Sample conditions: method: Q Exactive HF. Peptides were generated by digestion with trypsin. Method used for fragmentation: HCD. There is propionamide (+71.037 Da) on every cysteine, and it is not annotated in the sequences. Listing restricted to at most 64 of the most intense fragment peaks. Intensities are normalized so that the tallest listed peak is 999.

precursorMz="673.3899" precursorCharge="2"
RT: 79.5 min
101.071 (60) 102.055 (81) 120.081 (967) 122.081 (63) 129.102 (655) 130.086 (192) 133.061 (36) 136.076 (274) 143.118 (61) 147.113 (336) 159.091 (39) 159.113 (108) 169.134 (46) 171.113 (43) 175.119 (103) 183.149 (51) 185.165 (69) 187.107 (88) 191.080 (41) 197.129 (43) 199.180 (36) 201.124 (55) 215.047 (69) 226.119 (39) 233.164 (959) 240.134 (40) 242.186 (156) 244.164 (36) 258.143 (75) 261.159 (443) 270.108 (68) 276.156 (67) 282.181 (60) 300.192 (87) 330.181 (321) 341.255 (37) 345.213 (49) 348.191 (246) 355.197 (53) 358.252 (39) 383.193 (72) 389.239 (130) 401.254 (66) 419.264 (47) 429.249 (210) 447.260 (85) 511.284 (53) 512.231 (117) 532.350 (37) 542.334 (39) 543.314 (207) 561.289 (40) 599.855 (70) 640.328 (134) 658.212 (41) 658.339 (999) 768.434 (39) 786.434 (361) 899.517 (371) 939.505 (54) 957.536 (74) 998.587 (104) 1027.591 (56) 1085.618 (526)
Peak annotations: {"y_6": 658.339, "Imm-F": 120.081, "a_2": 233.164, "y_1-H2O": 129.102, "y_10": 1085.618, "b_2": 261.159, "y_8": 899.517, "y_7": 786.434, "y_1": 147.113, "b_3-H2O": 330.181, "b_3": 348.191, "b_4-H2O": 429.249, "y_10++": 543.314, "y_1-NH3": 130.086, "internal-LK": 242.186, "y_6-H2O": 640.328, "y_3": 389.239, "internal-PGDLE": 512.231, "internal-SV-CO": 159.113, "y_9": 998.587, "internal-SV": 187.107, "internal-LSV": 300.192, "b_4": 447.260, "Imm-E": 102.055, "y_2-H2O": 258.143, "b_9": 957.536, "internal-PGDL": 383.193, "y_11++": 599.855, "internal-PGD": 270.108, "y_2": 276.156, "internal-LSV-H2O": 282.181, "internal-LS": 201.124, "a_4": 419.264, "y_5": 561.289, "b_5-H2O": 542.334, "internal-VLK": 341.255}
Peptide: FLSVLKPGDLEK [0.99]
Modifications: none | Elemental formula: C63H104N14O18 | Calculated monoisotopic mass: 1344.7653 Da | Precursor mass error: -0.0 ppm | Cleavages seen: 10 of 11 | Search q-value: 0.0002 | From protein: Nucleolar protein 56 (PANT1444_LOCUS14298, A0A7S0EYM4) | Protein positions: 145-156 | Measured neutral mass: 1344.765 Da